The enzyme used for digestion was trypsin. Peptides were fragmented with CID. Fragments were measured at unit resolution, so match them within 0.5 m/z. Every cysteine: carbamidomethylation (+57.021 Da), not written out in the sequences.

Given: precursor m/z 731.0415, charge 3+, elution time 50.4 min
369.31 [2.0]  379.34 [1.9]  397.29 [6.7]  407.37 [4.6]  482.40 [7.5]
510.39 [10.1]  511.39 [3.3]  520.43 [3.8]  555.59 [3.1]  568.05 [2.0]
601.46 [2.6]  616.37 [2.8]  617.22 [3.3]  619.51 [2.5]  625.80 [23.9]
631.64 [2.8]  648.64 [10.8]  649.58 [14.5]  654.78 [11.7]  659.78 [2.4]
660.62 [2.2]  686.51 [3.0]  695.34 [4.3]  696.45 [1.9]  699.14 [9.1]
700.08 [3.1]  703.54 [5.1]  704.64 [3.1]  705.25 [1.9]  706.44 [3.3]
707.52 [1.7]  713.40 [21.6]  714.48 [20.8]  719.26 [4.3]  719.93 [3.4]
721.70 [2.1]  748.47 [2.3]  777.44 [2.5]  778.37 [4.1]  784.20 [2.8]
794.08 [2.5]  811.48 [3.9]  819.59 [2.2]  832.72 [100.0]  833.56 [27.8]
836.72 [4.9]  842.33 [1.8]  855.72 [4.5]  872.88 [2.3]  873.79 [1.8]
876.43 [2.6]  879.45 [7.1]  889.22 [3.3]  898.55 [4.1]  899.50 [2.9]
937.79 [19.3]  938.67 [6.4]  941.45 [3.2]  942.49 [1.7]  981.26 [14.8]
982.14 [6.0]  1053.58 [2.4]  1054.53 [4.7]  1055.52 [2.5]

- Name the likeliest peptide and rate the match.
    ETSPLPVAVYHVSGEYAMLK (prob. 99%)

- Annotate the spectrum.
  832.72 → y15(2+)
937.79 → y17(2+)
981.26 → y18(2+)
649.58 → y11(2+)
654.78 → y18(3+)
510.39 → b5-H2O
699.14 → y12(2+)
898.55 → y8
811.48 → y7
511.39 → b5-H2O 13C
889.22 → y16(2+)
899.50 → y8 13C
876.43 → b9-H2O
777.44 → b8-H2O

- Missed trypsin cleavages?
  None.

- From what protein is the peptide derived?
  Delta-aminolevulinic acid dehydratase, chloroplastic (HEMB, Q42682), residues 326 to 345 (other genes whose proteins hold it: 1).

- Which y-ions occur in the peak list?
  y7, y8, y11, y12, y15, y16, y17 and y18.